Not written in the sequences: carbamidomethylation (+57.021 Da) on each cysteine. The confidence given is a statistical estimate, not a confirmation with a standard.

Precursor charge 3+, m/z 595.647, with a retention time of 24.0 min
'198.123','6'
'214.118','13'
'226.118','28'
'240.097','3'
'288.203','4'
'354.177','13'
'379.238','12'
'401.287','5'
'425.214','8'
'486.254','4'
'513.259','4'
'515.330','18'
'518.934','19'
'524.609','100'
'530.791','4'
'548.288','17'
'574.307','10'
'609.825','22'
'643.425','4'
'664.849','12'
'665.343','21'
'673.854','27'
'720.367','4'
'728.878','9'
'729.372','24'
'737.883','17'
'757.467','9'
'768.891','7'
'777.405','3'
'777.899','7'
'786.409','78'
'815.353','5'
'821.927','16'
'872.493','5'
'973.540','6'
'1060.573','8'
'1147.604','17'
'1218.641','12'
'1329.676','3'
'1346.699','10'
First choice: AAAPQQASSTDNKNIIR
Chance of being right: 99%
Modifications: none
Formula: C73H125N25O27
Theoretical neutral mass: 1783.9177 Da
Matched intensity: 92%
Backbone bonds with an ion: 14 of 16
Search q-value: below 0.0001
Order taken from the database: I16-R17
Fragment annotation: y2 = 288.203, y3 = 401.287, y4 = 515.330, y5 = 643.425, y6 = 757.467, y6++ = 379.238, y7 = 872.493, y8 = 973.540, y9 = 1060.573, y9++ = 530.791, y10 = 1147.604, y10++ = 574.307, y11 = 1218.641, y11++ = 609.825, y12 = 1346.699, y12++ = 673.854, y13++ = 737.883, y14++ = 786.409, y14+++ = 524.609, y15++ = 821.927, y15+++ = 548.288, b3 = 214.118, y12-NH3 = 1329.676, y12-H2O++ = 664.849, y12-NH3++ = 665.343, y13-H2O++ = 728.878, y13-NH3++ = 729.372, y14-H2O++ = 777.405, y14-NH3++ = 777.899, internal PQ-CO = 198.123, internal PQ = 226.118, internal PQQ = 354.177, internal APQQ = 425.214

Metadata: Biological source: Thermochaetoides thermophila. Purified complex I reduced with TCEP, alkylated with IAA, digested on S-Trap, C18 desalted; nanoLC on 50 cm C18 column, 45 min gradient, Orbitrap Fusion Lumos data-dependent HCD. The sample: material: purified mitochondrial complex I. Protease used: trypsin. The instrument was Orbitrap Fusion Lumos, and the fragmentation method was HCD.